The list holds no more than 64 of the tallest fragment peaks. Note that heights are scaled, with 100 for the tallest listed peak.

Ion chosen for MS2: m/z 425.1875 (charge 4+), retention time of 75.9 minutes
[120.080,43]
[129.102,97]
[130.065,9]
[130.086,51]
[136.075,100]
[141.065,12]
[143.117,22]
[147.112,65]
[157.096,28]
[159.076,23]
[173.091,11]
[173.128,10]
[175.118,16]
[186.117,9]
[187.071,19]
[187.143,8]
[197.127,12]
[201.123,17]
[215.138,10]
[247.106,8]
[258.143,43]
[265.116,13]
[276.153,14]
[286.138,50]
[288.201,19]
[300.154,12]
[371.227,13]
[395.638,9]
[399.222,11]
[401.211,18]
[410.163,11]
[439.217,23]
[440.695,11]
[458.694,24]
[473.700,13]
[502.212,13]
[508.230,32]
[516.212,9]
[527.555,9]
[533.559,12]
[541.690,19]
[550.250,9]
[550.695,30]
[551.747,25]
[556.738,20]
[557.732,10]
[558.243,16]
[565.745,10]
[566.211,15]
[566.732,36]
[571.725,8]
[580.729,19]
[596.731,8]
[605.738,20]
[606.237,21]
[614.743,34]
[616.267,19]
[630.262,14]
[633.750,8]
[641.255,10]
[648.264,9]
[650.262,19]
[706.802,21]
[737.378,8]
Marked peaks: y(1) at 147.112; y(2) at 276.153; y(3) at 439.217; y(9)++ at 566.211; y(10)++ at 614.743; y(11)++ at 650.262; y(12)++ at 706.802; b(2) at 157.096; b(3) at 286.138; b(4) at 399.222; y(1)-NH3 at 130.086; y(10)-H2O++ at 605.738; y(11)-H2O++ at 641.255; a(2) at 129.102; a(3) at 258.143; a(4) at 371.227; int(GE-CO) at 159.076; int(GE) at 187.071; int(GEI) at 300.154; imm. F at 120.080; imm. Y at 136.075; y(10)-H2O++ iso1 at 606.237
Rank 1: VGEIAPGFAYSEYEK plus a calcium ion in place of two protons (+37.947 Da), site not determined (90%)

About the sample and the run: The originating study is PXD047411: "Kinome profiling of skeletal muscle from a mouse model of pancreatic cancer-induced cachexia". The origin of the sample is Mus musculus. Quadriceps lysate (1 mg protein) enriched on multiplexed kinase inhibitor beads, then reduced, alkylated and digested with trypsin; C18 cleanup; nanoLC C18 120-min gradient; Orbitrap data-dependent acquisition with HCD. Sample details: strain: C57BL/6J; material: quadriceps muscle; extract: multiplexed kinase inhibitor bead enrichment. Protein cleavage by trypsin. For these measurements the instrument was Q Exactive HF and fragmentation was done by HCD.